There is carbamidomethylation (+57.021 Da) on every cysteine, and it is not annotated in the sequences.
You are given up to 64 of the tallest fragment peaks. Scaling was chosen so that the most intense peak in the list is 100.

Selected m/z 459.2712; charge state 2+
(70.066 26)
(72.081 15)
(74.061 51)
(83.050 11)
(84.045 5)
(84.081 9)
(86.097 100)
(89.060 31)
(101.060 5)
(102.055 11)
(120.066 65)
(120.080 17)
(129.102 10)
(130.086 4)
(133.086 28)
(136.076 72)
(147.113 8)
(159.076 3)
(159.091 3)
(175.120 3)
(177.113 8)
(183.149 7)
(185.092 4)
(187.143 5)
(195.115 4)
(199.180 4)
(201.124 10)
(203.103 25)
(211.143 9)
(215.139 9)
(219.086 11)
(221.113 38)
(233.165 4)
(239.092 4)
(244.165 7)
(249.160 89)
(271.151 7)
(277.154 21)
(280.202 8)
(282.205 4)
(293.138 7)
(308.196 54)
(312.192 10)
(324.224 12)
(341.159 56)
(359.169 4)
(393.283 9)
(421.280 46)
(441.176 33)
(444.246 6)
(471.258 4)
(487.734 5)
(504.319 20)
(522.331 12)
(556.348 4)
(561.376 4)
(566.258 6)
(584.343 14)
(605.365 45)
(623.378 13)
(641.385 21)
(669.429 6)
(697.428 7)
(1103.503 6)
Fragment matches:
86.097: L/I immonium
249.160: a2
136.076: Y immonium
120.066: y1
308.196: int(LPP)
74.061: T immonium
421.280: int(LPPI)
221.113: y2
70.066: P immonium
203.103: y2-H2O
277.154: b2
641.385: y6
584.343: b5
623.378: y6-H2O
522.331: int(PPILT)
102.055: y1-H2O
215.139: int(LT)
211.143: int(LP)
183.149: int(LP-CO)
697.428: b6
669.429: a6
187.143: int(LT-CO)
195.115: int(PP)
471.258: b4
556.348: a5
What it could be:
#1 YLPPILTT: 98%
Calculated mass: 916.5270 Da | Cleavages seen: 5 of 7 | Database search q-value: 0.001 | Measured neutral mass: 916.528 Da | Specificity: one end was not made by the enzyme | Residues whose order the peaks leave open: Y1-L2

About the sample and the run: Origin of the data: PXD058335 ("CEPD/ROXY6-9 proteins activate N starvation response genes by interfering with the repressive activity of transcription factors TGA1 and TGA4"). Organism of origin: Arabidopsis thaliana. Recorded for this sample: strain: Col-0; material: root; treatment: biotin 150 µM, 1 h; extract: streptavidin pull-down of biotinylated proteins. Protein cleavage by trypsin. Instrument = Q Exactive HF. The software merged each recognised isotope cluster into one peak at charge 1.